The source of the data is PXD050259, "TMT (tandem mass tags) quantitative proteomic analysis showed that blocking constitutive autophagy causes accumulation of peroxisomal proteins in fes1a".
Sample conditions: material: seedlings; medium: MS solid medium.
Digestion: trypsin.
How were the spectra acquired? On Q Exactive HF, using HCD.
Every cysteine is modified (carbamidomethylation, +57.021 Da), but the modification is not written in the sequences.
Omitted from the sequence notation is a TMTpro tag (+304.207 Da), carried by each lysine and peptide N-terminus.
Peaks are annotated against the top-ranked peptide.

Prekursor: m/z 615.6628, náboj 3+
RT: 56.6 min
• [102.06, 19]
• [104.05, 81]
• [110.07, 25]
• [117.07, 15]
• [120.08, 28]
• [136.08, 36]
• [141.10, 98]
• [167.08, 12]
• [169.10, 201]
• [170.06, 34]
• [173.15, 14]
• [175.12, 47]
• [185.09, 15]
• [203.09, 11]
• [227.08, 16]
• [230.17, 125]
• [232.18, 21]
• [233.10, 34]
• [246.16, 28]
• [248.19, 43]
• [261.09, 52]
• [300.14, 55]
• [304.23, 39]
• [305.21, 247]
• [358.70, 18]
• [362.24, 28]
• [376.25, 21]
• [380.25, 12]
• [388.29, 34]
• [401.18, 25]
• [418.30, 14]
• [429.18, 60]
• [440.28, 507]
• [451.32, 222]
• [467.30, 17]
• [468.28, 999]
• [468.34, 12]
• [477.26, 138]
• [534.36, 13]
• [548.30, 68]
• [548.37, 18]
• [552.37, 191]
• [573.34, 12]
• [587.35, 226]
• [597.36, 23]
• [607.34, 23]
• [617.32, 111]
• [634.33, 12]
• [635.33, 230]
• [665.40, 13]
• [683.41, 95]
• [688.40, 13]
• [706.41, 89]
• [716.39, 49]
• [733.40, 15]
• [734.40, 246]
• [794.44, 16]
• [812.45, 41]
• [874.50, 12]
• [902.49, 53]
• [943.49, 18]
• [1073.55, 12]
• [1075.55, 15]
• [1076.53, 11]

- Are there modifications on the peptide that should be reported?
  Modified: yes (deamidation on N2).

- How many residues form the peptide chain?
  Number of residues: 12.

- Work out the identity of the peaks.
  imm. E = 102.06; imm. M = 104.05; PAM internal = 300.14; cleaved tag = 305.21; b(1) = 362.24; PAME internal = 429.18; y(1) = 451.32; b(2) = 477.26; y(2)-H2O = 534.36; b(3) = 548.30; y(2) = 552.37; a(4) = 607.34; b(4)-H2O = 617.32; b(4) = 635.33; y(3)-H2O = 665.40; y(3) = 683.41; a(5) = 706.41; b(5)-H2O = 716.39; b(5) = 734.40; y(4)-H2O = 794.44; y(4) = 812.45; a(7) = 874.50; b(7) = 902.49; y(5) = 943.49

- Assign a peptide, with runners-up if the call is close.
    GN[+0.9840]ASVPAMEMTK (confidence 0.99)

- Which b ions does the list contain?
  b1, b2, b3, b4, b5 and b7.

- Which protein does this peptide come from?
  5-methyltetrahydropteroyltriglutamate--homocysteine methyltransferase 1 (MS1, O50008), residues 100 to 111; the same sequence is also encoded elsewhere (other genes: 7).

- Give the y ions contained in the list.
  y1, y2, y3, y4 and y5.